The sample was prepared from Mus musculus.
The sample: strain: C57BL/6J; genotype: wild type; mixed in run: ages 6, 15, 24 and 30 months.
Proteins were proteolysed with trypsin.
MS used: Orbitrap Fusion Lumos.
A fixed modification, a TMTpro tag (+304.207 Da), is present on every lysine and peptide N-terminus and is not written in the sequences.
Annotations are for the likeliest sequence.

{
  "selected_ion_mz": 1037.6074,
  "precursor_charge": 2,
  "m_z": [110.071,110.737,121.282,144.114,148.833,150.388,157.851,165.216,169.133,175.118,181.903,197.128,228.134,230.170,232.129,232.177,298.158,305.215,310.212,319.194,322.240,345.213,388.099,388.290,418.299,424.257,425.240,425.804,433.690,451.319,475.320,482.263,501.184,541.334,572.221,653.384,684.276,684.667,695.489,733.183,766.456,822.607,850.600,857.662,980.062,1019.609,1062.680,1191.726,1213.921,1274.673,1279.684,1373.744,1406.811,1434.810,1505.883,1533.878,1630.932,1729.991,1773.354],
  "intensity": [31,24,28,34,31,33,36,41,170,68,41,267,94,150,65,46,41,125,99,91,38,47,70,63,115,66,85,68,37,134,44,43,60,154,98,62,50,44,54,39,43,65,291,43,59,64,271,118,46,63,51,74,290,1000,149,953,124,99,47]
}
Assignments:
y2	232.129
y3	345.213
y5	541.334
b1	418.299
b2	850.600
b4	1062.680
b5	1191.726
b7(2+)	653.384
b8	1434.810
b9	1533.878
b10	1630.932
b11	1729.991
a2	822.607
a8	1406.811
a9	1505.883
internal VP-28	169.133
internal VP	197.128
internal LN	228.134
internal PVL	310.212
internal PVLN	424.257
internal EVPV	425.240
tag ion	305.215
First choice: LKPDEGGEVPVLNV
Probability: 99%
Other candidates: -
Molecular formula: C81[13C]14H158N18[15N]4O28
Share of listed intensity explained: 70%
Protein's organism: Mus musculus
Measured neutral mass: 2073.200 Da
Termini: one end was not made by the enzyme
Order not shown by the fragments: P3-D4, N13-V14